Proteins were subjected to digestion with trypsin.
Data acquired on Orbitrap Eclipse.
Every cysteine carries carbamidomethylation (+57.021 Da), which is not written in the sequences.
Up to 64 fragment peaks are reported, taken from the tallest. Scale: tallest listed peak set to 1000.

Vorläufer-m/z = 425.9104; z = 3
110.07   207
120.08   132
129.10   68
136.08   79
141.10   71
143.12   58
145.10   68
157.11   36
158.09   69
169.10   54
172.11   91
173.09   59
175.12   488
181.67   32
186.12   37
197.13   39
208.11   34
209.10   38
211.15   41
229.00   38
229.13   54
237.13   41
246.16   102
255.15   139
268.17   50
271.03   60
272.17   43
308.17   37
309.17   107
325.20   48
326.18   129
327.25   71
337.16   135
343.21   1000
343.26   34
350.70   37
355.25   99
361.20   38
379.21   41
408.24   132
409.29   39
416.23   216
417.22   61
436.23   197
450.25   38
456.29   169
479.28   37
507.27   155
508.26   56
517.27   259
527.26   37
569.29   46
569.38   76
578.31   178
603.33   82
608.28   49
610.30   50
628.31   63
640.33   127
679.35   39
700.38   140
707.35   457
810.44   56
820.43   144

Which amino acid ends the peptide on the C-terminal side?
Arginine, written R.

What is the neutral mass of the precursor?
1274.709 Da, from (m/z − 1.00728) × 3.

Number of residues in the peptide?
Number of residues: 13.

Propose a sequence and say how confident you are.
GAAHVAAELIPAR
Confidence: 99%

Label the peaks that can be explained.
110.07: H immonium
141.10: internal PA-CO
157.11: y1-H2O
158.09: y1-NH3
169.10: internal PA
172.11: y3 2+
175.12: y1
209.10: internal AH
229.13: y2-NH3
237.13: internal HV
246.16: y2
308.17: internal AHV
309.17: a4
325.20: y3-H2O
326.18: y3-NH3
337.16: b4
343.21: y3
379.21: internal AAHV
408.24: a5
436.23: b5
456.29: y4
479.28: a6
507.27: b6
569.38: y5
578.31: b7
679.35: a8
707.35: b8
820.43: b9

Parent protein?
Manganese-exporting P-type ATPase (ctpC, P9WPT5), residues 72 to 84.

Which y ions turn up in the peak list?
y1, y2, y3, y4 and y5.

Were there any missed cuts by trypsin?
No missed sites.

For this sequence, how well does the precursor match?
The calculated value is m/z 425.9104, and the resulting error is -0.1 ppm.